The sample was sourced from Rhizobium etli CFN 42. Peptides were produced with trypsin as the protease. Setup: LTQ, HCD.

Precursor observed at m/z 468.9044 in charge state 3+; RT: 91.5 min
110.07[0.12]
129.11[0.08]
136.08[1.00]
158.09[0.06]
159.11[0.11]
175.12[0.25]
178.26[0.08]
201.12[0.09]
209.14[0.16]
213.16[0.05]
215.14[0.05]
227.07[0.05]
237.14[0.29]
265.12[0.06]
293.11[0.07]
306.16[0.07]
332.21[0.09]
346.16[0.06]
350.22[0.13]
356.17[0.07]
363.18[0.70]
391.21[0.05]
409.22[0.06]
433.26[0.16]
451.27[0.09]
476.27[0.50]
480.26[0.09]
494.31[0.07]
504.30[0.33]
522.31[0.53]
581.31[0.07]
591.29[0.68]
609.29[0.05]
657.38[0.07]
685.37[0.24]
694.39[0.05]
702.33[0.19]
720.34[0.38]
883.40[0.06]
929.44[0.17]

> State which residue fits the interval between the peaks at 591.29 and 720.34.
The step is 129.05; glutamate (E) has residue mass 129.04 and matches it.

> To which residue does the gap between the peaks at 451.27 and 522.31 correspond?
It works out to 71.04, which fits alanine (A) (residue mass 71.04).

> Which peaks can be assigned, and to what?
y1 at 175.12 | y2 at 306.16 | y3 at 363.18 | y4 at 476.27 | y5 at 591.29 | y6 at 720.34 | y7 at 883.40 | b2 at 237.14 | b3 at 350.22 | b4 at 451.27 | b5 at 522.31 | b6 at 685.37 | b8 at 929.44 | y1-NH3 at 158.09 | y3-NH3 at 346.16 | y6-H2O at 702.33 | b3-H2O at 332.21 | b4-H2O at 433.26 | b5-H2O at 504.30 | a2 at 209.14 | a5 at 494.31 | a6 at 657.38 | int. VI at 213.16 | int. IT at 215.14 | int. YE-CO at 265.12 | int. YE at 293.11 | immonium H at 110.07 | immonium Y at 136.08

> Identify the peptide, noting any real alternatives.
1) HVITAYEDLGMR, 0.99

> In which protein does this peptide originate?
Nitrogenase protein alpha chain (RHE_PD00201, Q8KIN7), residues 370 to 381 (other genes whose proteins hold it: 1).

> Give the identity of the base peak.
Peak m/z 136.08 -> immonium Y: the immonium ion of tyrosine.

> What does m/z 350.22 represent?
The peak at m/z 350.22 is assigned to b3, which represents the first 3 residues (HVI), charge 1+.

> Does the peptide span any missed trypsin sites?
There are none.